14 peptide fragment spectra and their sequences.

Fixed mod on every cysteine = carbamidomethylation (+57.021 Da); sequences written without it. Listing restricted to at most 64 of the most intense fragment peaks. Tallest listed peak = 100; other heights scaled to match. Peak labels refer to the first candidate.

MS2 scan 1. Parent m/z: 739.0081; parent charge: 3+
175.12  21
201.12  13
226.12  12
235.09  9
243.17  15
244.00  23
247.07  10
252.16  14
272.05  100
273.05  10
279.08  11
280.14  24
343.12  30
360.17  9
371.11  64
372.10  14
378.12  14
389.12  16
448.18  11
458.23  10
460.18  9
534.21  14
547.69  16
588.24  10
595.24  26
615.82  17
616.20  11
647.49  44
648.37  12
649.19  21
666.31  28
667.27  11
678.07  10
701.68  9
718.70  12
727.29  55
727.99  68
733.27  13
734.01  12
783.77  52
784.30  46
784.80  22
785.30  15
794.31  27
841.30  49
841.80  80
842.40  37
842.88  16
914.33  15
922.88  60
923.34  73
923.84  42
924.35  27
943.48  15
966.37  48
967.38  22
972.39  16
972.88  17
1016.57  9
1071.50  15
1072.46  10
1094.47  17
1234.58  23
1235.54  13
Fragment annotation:
y1	175.12
a2	244.00
b2	272.05
a3	343.12
b3	371.11
b3 M+1	372.10
y3	448.18
b4	534.21
y9++	547.69
y4	595.24
y11++	647.49
b5	649.19
y5	666.31
y5 M+1	667.27
y12++	727.29
p-H2O+++	733.27
y13++	783.77
y6	794.31
y14++	841.80
y15++	923.34
y8	966.37
y8 M+1	967.38
y16++	972.39
y9	1094.47
Matches:
1. [-17.0265]-QCVYDLCAQKGDKAFLCR (99%)
Modified residues: cyclisation to pyroglutamate on the N-terminus
Molecular formula: C94H147N27O29S3

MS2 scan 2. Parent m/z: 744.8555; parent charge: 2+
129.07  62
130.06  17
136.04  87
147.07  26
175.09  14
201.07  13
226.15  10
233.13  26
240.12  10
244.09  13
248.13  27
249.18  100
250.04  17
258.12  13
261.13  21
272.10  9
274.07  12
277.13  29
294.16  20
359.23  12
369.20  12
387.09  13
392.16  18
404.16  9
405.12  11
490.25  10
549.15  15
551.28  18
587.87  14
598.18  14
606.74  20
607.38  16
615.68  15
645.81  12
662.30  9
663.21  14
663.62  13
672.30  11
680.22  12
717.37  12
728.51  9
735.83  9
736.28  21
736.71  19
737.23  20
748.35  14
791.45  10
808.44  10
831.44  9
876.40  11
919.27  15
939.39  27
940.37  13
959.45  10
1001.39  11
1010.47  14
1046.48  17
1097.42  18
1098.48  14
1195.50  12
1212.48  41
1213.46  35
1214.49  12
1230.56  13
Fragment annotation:
y1-H2O	129.07
y1	147.07
a2	249.18
b2	277.13
y2	294.16
b3	392.16
y4	551.28
y10++	606.74
y5-H2O	662.30
y5	680.22
p-H2O++	735.83
y6	808.44
y7	939.39
y7 M+1	940.37
y8	1010.47
y9	1097.42
y9 M+1	1098.48
b10	1195.50
y10	1212.48
y10 M+1	1213.46
Matches:
1. YLDSAMQEKEFK (99%)
Modified residues: none
Molecular formula: C66H101N15O22S

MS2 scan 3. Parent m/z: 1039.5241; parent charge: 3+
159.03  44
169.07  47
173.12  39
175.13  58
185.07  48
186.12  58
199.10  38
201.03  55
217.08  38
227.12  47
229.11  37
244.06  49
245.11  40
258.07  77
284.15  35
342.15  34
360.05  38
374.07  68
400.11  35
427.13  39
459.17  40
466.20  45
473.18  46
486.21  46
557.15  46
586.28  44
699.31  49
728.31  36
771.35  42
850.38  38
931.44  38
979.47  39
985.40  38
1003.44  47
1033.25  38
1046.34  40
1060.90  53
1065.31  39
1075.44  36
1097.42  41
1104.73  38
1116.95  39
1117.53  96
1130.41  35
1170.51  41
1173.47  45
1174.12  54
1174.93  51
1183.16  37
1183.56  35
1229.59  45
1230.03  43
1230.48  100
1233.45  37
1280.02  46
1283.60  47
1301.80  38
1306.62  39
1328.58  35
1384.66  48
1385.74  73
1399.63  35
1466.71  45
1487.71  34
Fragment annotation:
y1	175.13
b2	186.12
y3	459.17
b7	771.35
y19++	1060.90
y20++	1117.53
y9	1130.41
y21++	1173.47
y10	1229.59
y22++	1230.48
y23++	1280.02
y11	1328.58
b13	1385.74
y12	1399.63
y26++	1466.71
Matches:
1. GQPFEVLIIASDDGFKAVVGDAQYHHFR (90%)
Modified residues: none
Molecular formula: C143H210N38O41

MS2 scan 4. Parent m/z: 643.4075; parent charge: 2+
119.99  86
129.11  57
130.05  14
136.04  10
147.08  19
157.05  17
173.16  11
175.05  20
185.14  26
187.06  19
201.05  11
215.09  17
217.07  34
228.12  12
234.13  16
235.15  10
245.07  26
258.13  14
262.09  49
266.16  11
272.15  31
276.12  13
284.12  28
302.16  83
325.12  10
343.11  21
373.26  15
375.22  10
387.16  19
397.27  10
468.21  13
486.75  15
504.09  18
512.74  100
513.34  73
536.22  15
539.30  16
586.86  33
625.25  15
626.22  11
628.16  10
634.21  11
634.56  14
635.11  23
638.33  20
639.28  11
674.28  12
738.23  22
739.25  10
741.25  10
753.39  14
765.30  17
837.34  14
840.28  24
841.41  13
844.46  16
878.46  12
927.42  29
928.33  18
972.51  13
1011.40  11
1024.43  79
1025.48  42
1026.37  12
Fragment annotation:
y1-H2O	129.11
y1	147.08
a2	187.06
b2	215.09
y2-H2O	258.13
y2	276.12
y3	375.22
y10++	586.86
p-H2O++	634.56
y7	844.46
y8	972.51
Matches:
1. ITVKEVLKVEK (90%)
Modified residues: none
Molecular formula: C59H108N14O17

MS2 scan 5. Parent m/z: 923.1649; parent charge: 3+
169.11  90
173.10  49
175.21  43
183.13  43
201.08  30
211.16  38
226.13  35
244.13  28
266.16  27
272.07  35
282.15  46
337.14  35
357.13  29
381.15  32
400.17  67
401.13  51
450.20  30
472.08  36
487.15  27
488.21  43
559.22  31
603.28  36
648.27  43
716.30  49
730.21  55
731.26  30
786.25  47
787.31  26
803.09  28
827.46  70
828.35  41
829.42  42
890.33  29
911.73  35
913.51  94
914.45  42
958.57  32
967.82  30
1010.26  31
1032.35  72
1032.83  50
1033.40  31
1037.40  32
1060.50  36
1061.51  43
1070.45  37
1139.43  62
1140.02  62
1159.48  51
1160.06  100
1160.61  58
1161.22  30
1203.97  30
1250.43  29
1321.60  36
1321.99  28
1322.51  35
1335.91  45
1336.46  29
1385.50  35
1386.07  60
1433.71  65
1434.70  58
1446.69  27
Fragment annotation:
b2	169.11
y1	175.21
y4++	244.13
b3	266.16
b4	337.14
b5	450.20
y4	487.15
b7	648.27
b15++	716.30
y8	1037.40
y18++	1060.50
y20++	1160.06
y24++	1335.91
y11	1433.71
y11 M+1	1434.70
Matches:
1. PAPALPTSAMAVQVPLWHHYLQAIR (90%)
Modified residues: none
Molecular formula: C129H199N35O31S

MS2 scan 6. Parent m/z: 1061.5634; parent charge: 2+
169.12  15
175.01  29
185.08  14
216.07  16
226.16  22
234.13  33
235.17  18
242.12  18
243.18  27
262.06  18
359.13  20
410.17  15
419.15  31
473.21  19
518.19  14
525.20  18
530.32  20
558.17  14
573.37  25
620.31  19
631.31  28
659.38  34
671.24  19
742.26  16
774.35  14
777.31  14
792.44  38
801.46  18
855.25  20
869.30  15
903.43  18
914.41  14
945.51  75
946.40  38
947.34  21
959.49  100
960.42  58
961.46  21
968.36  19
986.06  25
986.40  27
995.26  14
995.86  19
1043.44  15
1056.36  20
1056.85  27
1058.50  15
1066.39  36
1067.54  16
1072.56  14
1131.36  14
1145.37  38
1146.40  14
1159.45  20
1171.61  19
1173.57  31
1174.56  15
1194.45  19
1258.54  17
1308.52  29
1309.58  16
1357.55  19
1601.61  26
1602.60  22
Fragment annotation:
b3-H2O	359.13
y4	419.15
y5	518.19
b5	620.31
y6	631.31
y8	801.46
y9	914.41
y10	1043.44
y11	1171.61
Matches:
1. YVNKDMSIQELAVLVSGQK (90%)
Modified residues: none
Molecular formula: C93H156N24O30S

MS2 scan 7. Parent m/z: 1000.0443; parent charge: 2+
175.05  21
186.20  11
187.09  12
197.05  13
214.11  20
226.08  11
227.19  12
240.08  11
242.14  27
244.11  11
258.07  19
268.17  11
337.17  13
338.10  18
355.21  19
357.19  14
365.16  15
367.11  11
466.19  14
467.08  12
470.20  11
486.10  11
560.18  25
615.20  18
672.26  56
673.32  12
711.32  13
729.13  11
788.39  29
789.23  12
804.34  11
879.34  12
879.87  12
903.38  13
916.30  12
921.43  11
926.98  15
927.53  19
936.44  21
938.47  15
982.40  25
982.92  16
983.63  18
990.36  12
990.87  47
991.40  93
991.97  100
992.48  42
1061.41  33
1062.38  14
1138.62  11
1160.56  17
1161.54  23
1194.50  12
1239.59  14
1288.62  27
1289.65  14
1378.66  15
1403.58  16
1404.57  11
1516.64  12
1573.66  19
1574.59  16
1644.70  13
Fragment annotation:
a2	214.11
b2	242.14
y2-H2O	258.07
b3-H2O	337.17
b3-NH3	338.10
b3	355.21
b5-NH3	466.19
y4	560.18
b7	711.32
y6	788.39
y6 M+1	789.23
y7	903.38
b9-NH3	921.43
b17++ or y17-H2O++	926.98
b9	938.47
y8	990.36
p-H2O++	991.40
p-NH3++	991.97
y9	1061.41
y9 M+1	1062.38
y10	1160.56
b12-NH3	1194.50
y11	1288.62
y11 M+1	1289.65
y12	1403.58
y12 M+1	1404.57
y13	1516.64
y14	1573.66
y14 M+1	1574.59
y15	1644.70
Matches:
1. QLLAGLDKVASDLDRQEK (99%)
Modified residues: none
Molecular formula: C85H147N25O30

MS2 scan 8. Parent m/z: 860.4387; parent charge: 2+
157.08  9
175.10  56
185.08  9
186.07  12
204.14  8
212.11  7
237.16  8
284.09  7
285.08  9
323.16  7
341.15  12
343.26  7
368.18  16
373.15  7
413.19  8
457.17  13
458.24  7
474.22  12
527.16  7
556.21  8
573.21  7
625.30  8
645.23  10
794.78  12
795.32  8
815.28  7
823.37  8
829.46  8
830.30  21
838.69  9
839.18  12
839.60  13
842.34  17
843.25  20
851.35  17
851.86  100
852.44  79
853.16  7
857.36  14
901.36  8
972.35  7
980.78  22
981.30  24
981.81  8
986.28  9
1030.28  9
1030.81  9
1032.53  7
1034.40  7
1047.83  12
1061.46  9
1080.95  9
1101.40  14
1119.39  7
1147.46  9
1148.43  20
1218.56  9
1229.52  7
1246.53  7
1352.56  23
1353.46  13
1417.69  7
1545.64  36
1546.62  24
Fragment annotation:
y1-H2O	157.08
y1	175.10
b3	212.11
y2-H2O	285.08
y3-NH3	343.26
b4	368.18
y5-NH3	457.17
y5	474.22
y6-NH3	556.21
y6	573.21
p-H2O++	851.35
y10	901.36
b11	1034.40
y11	1061.46
a12	1119.39
b12	1147.46
y12	1148.43
a13	1218.56
b13-NH3	1229.52
b13	1246.53
y14	1352.56
y14 M+1	1353.46
b16	1417.69
b17	1545.64
b17 M+1	1546.62
Matches:
1. GGPRGFSCGSAIVGGGKR (99%)
Modified residues: only the fixed ones
Molecular formula: C71H118N26O22S

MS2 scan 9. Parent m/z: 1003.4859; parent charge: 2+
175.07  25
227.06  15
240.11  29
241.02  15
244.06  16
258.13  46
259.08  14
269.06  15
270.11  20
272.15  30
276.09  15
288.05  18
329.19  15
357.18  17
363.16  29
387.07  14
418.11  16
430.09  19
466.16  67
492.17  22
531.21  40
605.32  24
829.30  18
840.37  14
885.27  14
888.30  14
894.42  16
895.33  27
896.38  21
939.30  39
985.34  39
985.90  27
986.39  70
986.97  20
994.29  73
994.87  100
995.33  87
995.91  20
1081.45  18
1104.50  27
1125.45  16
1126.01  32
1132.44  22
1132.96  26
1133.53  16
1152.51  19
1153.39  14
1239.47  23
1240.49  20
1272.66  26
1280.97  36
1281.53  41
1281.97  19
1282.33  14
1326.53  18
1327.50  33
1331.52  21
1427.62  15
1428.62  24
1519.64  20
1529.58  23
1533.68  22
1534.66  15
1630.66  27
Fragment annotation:
y2-H2O	258.13
b2-NH3	272.15
y2	276.09
y3	363.16
b3	418.11
y4	492.17
y5	605.32
b7-NH3	885.27
y15++	939.30
p-H2O++	994.87
p-NH3++	995.33
y9	1104.50
y11	1331.52
Matches:
1. QCEKENLGWQKLESEK (99%)
Modified residues: only the fixed ones
Molecular formula: C85H136N24O30S

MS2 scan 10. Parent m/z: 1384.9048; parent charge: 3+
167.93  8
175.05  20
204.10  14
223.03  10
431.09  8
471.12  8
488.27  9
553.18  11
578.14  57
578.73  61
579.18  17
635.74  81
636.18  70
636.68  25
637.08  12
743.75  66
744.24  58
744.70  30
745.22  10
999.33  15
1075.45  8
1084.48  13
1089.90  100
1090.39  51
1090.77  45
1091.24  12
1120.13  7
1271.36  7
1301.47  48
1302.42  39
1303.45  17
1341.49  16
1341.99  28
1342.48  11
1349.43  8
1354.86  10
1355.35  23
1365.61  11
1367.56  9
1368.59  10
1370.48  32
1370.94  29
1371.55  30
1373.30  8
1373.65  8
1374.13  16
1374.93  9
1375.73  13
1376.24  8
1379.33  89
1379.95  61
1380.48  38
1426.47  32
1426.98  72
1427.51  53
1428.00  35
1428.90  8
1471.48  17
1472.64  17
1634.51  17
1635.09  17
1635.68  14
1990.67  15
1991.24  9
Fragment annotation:
y1	175.05
a2	223.03
y4-NH3	471.12
y4	488.27
y9++	578.73
y10++	635.74
y12++	743.75
y8	999.33
y28+++	1089.90
y19++	1120.13
b12	1301.47
b12 M+1	1302.42
y22++	1341.99
y11-H2O	1367.56
y11-NH3	1368.59
b25-H2O++	1375.73
p-H2O+++	1379.33
y24++	1426.98
b14	1471.48
b14 M+1	1472.64
y28++	1634.51
Matches:
1. SYSACTTDGRSDGLPWCSTTANYDTDDRFGFCPSER (90%)
Modified residues: only the fixed ones
Molecular formula: C172H250N50O65S3

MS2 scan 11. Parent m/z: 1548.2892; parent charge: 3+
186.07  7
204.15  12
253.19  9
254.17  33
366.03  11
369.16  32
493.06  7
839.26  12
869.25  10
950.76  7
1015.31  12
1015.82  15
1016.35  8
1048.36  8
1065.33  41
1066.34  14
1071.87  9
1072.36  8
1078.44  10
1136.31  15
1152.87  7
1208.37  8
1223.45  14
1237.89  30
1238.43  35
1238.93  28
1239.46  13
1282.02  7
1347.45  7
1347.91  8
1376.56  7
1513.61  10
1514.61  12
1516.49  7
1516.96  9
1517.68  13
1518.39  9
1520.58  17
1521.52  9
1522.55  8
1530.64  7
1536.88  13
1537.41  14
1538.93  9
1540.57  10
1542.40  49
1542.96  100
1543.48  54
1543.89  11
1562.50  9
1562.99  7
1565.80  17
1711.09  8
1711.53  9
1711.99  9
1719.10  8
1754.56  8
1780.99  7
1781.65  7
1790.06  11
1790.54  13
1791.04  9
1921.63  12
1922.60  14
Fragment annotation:
b2	254.17
b3	369.16
y4	493.06
y7	839.26
b14++	869.25
b15++	950.76
b16++	1015.82
b8 or y9-NH3	1048.36
y9	1065.33
y9 M+1	1066.34
b17++	1071.87
y10	1136.31
b9	1208.37
y11	1223.45
b20++	1238.43
b11	1376.56
b12	1513.61
b12 M+1	1514.61
y14	1520.58
y14 M+1	1521.52
p-H2O+++	1542.40
b26++	1562.50
y28++	1565.80
b29++	1711.09
b30++	1754.56
y18	1921.63
y18 M+1	1922.60
Matches:
1. RPDFCPFQCPAHSHYELCGDSCPGSCPSLSAPEGCESACR (99%)
Modified residues: only the fixed ones
Molecular formula: C189H280N58O66S7

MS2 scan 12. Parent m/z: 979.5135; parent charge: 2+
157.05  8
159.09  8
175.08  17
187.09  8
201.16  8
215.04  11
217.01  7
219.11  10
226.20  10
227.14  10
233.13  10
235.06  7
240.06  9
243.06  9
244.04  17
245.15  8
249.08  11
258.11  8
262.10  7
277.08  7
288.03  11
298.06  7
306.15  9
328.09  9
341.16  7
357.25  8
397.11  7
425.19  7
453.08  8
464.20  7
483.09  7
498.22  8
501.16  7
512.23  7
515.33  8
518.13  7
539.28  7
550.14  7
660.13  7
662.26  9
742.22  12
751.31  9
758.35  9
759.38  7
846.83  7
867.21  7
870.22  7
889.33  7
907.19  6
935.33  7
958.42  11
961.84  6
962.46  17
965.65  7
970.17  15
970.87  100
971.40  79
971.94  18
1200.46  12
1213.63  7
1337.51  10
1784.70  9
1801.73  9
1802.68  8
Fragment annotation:
y1-H2O	157.05
imm W	159.09
y1	175.08
y2-NH3	215.04
y3-NH3	328.09
b5	498.22
y5	515.33
y7	758.35
b8-H2O	867.21
y8	889.33
p-H2O++	970.87
p-NH3++	971.40
b11	1200.46
y17-NH3	1784.70
y17	1801.73
y17 M+1	1802.68
Matches:
1. RLGNGVQCLAMGWGLLGR (90%)
Modified residues: only the fixed ones
Molecular formula: C84H140N28O22S2

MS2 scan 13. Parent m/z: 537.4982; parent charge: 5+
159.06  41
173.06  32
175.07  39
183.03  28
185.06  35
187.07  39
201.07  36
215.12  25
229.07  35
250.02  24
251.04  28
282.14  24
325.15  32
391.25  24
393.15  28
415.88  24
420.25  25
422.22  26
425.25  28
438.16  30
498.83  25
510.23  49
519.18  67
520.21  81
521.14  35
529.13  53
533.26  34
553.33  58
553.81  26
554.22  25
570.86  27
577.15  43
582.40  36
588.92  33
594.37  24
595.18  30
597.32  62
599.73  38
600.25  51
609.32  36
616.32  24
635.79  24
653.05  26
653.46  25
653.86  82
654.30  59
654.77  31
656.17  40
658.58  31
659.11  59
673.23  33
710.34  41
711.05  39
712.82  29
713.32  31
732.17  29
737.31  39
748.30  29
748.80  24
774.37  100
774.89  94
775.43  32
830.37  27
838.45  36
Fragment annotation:
a2	173.06
y1	175.07
b2-H2O	183.03
b2	201.07
y3-H2O	422.22
y4	553.33
y12++	710.34
y14++	774.37
y15++	838.45
Matches:
1. LSDYNVQTSQGAILQALRTALKHR (90%)
Modified residues: none
Molecular formula: C116H195N37O36

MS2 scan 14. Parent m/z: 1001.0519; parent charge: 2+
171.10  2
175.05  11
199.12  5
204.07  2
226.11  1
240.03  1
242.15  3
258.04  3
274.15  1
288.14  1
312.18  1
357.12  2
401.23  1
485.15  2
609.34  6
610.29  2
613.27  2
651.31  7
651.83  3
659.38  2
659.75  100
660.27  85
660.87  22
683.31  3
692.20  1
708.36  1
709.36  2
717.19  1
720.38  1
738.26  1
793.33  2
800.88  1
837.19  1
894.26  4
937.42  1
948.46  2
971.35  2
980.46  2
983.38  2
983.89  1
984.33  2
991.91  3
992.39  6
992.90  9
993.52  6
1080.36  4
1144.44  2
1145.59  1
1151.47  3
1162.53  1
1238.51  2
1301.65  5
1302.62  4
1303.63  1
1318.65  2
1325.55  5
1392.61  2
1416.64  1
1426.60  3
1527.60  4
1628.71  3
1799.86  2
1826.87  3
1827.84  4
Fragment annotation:
a2	171.10
y1	175.05
b2	199.12
y2	288.14
b3	312.18
y3	401.23
y5	609.34
y5 M+1	610.29
y11++	659.75
b6	683.31
p-H2O++	991.91
p-NH3++	992.90
y11-NH3	1301.65
y11-NH3 M+1	1302.62
y11	1318.65
b12	1392.61
b16	1826.87
b16 M+1	1827.84
Matches:
1. VVLQQDPQQAREHALLR (99%)
Modified residues: none
Molecular formula: C86H145N29O26

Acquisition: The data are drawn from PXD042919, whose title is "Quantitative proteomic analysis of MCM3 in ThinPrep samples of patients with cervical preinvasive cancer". The sample material stems from Homo sapiens. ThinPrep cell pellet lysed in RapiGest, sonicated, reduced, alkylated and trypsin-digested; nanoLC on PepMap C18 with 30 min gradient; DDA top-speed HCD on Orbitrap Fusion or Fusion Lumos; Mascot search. Proteins were proteolysed with trypsin. Fragment tolerance: 0.5 m/z.